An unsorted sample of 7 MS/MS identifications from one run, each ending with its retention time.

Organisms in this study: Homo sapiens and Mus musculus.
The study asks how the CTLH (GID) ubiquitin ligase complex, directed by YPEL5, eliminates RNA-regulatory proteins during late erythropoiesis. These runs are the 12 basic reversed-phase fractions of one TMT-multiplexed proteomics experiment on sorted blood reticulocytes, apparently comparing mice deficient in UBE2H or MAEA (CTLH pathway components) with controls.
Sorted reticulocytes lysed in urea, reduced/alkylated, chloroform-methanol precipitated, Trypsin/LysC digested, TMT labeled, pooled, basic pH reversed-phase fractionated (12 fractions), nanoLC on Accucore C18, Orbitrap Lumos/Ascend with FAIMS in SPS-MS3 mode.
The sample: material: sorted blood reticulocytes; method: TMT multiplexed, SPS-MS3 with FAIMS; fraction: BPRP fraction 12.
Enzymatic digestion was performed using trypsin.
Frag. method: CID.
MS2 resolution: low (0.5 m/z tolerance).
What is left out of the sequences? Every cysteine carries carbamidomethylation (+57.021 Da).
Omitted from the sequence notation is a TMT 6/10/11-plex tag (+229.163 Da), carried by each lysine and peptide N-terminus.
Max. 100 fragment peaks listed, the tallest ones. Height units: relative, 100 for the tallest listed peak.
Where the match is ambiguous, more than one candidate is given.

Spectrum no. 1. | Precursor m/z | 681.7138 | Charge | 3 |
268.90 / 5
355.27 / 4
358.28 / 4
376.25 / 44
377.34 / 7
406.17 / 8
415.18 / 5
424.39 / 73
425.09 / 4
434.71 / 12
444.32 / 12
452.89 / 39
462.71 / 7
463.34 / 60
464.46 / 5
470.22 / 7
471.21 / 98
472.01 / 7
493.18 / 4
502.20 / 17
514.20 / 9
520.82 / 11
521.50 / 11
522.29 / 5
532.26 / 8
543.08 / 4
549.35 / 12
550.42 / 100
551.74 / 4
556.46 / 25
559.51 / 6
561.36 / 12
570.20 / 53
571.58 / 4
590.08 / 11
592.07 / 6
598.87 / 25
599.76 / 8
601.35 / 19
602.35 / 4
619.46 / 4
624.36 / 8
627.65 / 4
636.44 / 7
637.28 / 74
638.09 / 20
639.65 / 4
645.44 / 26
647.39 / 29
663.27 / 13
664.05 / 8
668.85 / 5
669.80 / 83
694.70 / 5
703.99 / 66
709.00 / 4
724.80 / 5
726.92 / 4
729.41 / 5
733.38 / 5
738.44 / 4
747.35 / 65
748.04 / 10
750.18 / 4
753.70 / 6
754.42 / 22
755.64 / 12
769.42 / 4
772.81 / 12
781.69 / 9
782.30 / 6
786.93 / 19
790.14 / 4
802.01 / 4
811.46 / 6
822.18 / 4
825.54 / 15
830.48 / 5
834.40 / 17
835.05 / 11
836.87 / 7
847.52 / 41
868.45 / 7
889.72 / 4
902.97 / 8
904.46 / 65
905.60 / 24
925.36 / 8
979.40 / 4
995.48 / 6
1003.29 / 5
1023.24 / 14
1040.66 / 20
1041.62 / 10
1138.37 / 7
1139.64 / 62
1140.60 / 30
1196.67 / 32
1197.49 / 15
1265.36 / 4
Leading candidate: GAIPWGNDVGPLSSSK (prob. 99%)
Ions assigned: 550.42 (y3); 471.21 (b3); 637.28 (y4); 424.39 (y6 2+); 703.99 (b12 2+); 904.46 (y7); 747.35 (b13 2+); 1139.64 (b9); 463.34 (y2); 570.20 (b9 2+); 376.25 (y1); 847.52 (y6); 452.89 (y7 2+); 1196.67 (b10); 1140.60 (b9 iso1); 647.39 (b11 2+); 645.44 (y11 2+); 598.87 (b10 2+); 905.60 (y7 iso1); 754.42 (b5); 1040.66 (b8); 638.09 (y4 iso1); 786.93 (y13 2+); 834.40 (b15 2+); 502.20 (y8 2+); 825.54 (b15-H2O 2+); 1197.49 (b10 iso1); 561.36 (b9-H2O 2+); 520.82 (b8 2+); 1041.62 (b8 iso1); 532.26 (y3-H2O); 472.01 (b3 iso1); 377.34 (y1 iso1); 811.46 (b6); 464.46 (y2 iso1); 830.48 (y6-NH3); 619.46 (y4-H2O)
RT (min): 68.4

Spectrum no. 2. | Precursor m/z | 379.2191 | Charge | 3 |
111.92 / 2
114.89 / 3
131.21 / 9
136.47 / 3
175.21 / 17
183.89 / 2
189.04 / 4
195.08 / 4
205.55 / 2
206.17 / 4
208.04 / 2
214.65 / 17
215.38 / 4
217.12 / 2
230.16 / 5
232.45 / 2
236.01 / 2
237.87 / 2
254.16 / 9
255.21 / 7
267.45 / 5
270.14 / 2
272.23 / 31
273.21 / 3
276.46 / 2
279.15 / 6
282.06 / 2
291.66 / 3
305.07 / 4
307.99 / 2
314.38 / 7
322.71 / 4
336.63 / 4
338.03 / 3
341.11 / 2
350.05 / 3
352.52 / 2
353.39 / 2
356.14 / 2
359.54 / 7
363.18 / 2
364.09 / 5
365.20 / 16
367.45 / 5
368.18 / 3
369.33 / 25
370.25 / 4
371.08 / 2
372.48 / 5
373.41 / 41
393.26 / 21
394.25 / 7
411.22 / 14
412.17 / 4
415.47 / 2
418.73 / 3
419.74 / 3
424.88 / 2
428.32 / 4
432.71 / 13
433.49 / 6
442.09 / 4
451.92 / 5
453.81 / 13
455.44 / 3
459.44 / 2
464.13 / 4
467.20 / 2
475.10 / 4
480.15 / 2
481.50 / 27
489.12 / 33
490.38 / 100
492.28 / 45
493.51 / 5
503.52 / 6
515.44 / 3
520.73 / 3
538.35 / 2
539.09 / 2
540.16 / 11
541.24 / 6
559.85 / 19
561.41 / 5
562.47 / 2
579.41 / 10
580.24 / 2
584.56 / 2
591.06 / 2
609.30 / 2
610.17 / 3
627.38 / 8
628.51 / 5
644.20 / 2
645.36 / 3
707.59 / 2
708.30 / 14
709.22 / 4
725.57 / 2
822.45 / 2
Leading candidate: YVSERPR (prob. 99%)
Ions assigned: 492.28 (b2); 373.41 (p-H2O 3+); 272.23 (y2); 481.50 (b6 2+); 393.26 (b1); 175.21 (y1); 214.65 (y3 2+); 365.20 (a1); 708.30 (b4); 411.22 (y3-NH3); 432.71 (b5 2+); 579.41 (b3); 254.16 (y2-H2O); 394.25 (b1 iso1); 279.15 (y4 2+); 561.41 (b3-H2O); 709.22 (b4 iso1); 322.71 (y5 2+); 412.17 (y3-NH3 iso1); 428.32 (y3); 580.24 (b3 iso1); 562.47 (b3-H2O iso1)
RT (min): 7.4

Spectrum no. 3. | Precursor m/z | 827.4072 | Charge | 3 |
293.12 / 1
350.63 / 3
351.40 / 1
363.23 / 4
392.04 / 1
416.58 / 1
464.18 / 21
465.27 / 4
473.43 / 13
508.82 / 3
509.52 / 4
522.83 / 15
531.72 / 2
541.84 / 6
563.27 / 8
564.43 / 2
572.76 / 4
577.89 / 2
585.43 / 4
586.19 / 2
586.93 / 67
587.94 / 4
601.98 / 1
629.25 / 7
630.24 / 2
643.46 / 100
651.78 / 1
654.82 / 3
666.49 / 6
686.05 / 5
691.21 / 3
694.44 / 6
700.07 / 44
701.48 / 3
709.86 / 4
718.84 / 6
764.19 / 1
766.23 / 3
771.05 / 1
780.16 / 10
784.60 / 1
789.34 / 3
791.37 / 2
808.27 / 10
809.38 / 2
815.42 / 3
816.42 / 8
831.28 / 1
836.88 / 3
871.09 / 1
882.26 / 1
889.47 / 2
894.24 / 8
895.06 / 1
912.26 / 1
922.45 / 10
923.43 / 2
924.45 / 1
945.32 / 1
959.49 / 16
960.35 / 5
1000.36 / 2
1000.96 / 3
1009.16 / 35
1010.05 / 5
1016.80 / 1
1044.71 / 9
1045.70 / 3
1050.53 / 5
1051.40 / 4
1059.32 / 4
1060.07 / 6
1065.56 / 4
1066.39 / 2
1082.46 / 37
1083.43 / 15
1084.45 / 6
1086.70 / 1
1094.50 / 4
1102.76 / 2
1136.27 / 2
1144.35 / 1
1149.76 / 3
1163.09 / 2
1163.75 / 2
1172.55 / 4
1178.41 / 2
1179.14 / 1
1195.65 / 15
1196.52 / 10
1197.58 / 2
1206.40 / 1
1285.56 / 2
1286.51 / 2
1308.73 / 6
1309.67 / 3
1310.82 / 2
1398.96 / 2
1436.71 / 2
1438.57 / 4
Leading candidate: AFHDMGGVQLICNNMVTSTR (prob. 99%)
Ions assigned: 643.46 (b10 2+); 586.93 (b9 2+); 700.07 (b11 2+); 1082.46 (y9); 1009.16 (b16 2+); 464.18 (y4); 959.49 (b15 2+); 1195.65 (y10); 1083.43 (y9 iso1); 522.83 (b8 2+); 473.43 (b7 2+); 780.16 (b12 2+); 922.45 (y8); 808.27 (y7); 1196.52 (y10 iso1); 1044.71 (b8); 563.27 (y5); 1308.73 (y11); 541.84 (y9 2+); 718.84 (y12 2+); 694.44 (y6); 465.27 (y4 iso1); 363.23 (y3); 585.43 (b3); 1172.55 (b9); 1045.70 (b8 iso1); 1309.67 (y11 iso1); 836.88 (b13 2+); 654.82 (y11 2+); 809.38 (y7 iso1); 923.43 (y8 iso1); 564.43 (y5 iso1)
RT (min): 63.7

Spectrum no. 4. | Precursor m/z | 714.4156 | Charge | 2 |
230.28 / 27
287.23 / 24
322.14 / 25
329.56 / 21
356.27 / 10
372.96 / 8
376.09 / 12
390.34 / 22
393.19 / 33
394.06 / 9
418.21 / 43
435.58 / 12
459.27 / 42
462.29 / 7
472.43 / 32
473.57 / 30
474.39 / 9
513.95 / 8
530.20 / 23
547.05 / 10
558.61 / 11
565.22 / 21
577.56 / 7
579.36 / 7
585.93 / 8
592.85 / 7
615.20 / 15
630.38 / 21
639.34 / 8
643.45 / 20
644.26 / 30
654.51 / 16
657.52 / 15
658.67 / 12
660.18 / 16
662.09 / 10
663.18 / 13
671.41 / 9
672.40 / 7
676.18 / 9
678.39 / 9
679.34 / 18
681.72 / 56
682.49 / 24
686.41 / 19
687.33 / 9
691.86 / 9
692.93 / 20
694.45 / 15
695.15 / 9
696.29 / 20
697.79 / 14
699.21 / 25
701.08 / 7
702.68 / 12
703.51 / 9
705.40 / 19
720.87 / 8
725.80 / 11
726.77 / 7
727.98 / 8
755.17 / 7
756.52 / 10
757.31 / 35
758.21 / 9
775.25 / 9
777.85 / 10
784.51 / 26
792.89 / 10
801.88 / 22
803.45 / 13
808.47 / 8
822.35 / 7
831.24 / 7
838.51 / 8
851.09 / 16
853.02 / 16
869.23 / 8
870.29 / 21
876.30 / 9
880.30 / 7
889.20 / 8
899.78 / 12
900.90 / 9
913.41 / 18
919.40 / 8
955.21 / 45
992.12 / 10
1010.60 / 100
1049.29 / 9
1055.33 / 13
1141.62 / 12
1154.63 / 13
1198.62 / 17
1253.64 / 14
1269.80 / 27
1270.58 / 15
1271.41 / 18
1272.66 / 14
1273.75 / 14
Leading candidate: GMPEILGQVVR (prob. 99%)
Ions assigned: 1010.60 (y9); 418.21 (b2); 757.31 (b5); 393.19 (y7 2+); 644.26 (b4); 784.51 (y7); 287.23 (b1); 705.40 (p-H2O 2+); 913.41 (y8); 1253.64 (b10); 1154.63 (b9); 1141.62 (y10); 758.21 (b5 iso1); 671.41 (y6)
RT (min): 72.6

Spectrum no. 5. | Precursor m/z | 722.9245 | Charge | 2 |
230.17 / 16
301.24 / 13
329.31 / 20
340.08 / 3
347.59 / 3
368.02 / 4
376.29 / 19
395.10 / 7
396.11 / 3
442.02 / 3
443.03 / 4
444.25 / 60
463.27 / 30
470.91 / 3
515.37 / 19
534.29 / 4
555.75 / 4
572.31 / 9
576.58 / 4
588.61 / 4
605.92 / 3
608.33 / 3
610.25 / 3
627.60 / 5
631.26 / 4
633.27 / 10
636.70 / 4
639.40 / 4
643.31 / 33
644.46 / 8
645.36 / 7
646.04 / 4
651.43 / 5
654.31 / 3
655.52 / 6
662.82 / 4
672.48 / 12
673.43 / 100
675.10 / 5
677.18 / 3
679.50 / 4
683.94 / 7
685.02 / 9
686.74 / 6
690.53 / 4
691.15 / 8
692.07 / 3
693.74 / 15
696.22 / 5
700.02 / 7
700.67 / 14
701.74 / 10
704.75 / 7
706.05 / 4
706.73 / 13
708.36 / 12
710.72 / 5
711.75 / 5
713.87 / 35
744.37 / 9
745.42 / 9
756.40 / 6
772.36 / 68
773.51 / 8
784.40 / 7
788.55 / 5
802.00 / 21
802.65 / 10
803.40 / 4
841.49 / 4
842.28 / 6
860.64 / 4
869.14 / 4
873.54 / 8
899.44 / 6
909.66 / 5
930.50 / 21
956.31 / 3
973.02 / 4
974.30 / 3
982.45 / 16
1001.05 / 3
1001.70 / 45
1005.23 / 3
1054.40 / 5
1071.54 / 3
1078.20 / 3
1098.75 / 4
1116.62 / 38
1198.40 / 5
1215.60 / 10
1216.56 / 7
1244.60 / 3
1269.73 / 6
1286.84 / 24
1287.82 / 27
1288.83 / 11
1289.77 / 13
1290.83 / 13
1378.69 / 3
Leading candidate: VDAGAEPISK (prob. 99%)
Ions assigned: 673.43 (y4); 772.36 (b6); 444.25 (b2); 1001.70 (y8); 1116.62 (y9); 713.87 (p-H2O 2+); 643.31 (b5); 463.27 (y2); 930.50 (y7); 329.31 (b1); 515.37 (b3); 376.29 (y1); 982.45 (b8); 301.24 (a1); 802.65 (y5); 744.37 (a6); 572.31 (b4); 873.54 (y6); 773.51 (b6 iso1); 644.46 (b5 iso1); 784.40 (y5-H2O); 655.52 (y4-H2O); 841.49 (a7)
RT (min): 28.5

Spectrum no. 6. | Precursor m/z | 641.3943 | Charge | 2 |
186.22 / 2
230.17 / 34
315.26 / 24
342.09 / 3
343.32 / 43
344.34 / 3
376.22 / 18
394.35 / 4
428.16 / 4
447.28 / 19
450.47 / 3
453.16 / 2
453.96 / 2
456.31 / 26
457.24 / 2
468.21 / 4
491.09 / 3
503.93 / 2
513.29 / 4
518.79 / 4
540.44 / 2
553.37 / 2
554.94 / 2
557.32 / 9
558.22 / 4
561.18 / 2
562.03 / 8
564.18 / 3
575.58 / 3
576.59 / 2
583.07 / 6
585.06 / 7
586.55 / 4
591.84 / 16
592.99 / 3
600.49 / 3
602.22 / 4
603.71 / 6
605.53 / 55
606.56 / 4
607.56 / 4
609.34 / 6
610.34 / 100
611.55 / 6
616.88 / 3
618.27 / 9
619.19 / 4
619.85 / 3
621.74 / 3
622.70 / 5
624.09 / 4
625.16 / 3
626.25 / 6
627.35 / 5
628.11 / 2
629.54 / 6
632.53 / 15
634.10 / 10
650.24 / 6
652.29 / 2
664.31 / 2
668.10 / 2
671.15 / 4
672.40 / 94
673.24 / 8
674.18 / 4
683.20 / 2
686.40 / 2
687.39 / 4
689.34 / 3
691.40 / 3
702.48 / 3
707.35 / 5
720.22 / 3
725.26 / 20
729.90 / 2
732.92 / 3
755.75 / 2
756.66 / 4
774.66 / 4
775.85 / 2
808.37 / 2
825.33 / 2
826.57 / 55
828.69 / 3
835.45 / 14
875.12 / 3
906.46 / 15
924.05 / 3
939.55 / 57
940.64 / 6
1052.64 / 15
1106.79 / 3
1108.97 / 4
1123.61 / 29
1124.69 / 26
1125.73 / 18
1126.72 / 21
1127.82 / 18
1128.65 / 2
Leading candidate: IITDYAK (prob. 99%)
Ions assigned: 610.34 (y3); 672.40 (b4); 939.55 (y6); 826.57 (y5); 343.32 (b1); 456.31 (b2); 315.26 (a1); 725.26 (y4); 447.28 (y2); 376.22 (y1); 632.53 (p-H2O 2+); 906.46 (b6); 835.45 (b5); 557.32 (b3); 673.24 (b4 iso1); 940.64 (y6 iso1); 707.35 (y4-H2O); 558.22 (b3 iso1); 457.24 (b2 iso1); 808.37 (y5-H2O)
RT (min): 41.3

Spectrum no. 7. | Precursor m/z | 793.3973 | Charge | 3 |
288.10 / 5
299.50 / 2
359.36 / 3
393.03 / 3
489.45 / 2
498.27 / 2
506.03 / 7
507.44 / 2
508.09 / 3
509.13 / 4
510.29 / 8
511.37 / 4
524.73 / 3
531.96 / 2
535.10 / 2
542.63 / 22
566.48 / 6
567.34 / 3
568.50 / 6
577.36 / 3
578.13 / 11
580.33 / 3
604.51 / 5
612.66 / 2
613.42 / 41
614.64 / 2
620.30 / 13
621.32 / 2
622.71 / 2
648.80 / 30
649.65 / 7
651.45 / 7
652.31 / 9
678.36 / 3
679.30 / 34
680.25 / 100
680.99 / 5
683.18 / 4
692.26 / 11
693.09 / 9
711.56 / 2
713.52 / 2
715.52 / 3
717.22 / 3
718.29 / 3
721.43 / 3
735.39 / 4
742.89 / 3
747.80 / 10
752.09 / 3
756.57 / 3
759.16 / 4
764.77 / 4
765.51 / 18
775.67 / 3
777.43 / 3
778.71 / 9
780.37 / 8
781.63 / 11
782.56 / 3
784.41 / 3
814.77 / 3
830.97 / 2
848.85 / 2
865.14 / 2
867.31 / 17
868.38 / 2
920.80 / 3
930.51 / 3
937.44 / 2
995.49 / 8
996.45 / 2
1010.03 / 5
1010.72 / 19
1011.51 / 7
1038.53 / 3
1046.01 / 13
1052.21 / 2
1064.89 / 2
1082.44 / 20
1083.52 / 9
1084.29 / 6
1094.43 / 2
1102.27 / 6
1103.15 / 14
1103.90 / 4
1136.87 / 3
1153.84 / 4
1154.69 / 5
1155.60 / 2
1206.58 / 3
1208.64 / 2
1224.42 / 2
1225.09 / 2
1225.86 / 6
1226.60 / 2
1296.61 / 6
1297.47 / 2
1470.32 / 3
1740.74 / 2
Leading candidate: YAASLGQYAAASQSCNFALR (prob. 99%)
Ions assigned: 613.42 (b10 2+); 648.80 (b11 2+ or y12 2+); 1082.44 (y9); 1010.72 (b17 2+); 867.31 (y7); 620.30 (y5); 1046.01 (b18 2+); 692.26 (b12 2+); 747.80 (b13-H2O 2+ or b13-NH3 2+); 995.49 (y8); 780.37 (y6); 1296.61 (b11); 288.10 (y2); 1154.69 (b9); 735.39 (b5); 577.36 (y10 2+); 1155.60 (b9 iso1); 868.38 (y7 iso1); 1297.47 (b11 iso1); 996.45 (y8 iso1); 621.32 (y5 iso1)
RT (min): 59.7